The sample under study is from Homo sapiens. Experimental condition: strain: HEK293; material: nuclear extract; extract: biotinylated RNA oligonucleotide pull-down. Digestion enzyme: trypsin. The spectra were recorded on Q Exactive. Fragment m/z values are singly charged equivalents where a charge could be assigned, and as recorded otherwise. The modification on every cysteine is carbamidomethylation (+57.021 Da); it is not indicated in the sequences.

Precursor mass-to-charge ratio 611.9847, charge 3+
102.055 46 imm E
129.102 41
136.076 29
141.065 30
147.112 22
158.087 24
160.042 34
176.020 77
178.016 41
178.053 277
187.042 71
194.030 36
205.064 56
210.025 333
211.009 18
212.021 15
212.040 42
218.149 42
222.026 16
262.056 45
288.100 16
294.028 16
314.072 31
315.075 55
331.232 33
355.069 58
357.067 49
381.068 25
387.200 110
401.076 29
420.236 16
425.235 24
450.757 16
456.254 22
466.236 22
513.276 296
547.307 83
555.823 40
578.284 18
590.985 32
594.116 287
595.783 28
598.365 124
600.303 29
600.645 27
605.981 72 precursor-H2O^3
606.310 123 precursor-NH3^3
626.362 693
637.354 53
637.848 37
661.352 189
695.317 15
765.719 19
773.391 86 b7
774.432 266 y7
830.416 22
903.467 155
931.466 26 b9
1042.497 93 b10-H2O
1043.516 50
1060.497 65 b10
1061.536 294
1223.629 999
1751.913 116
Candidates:
1. LQM[Oxidation]AIEASAESLASLQR	40%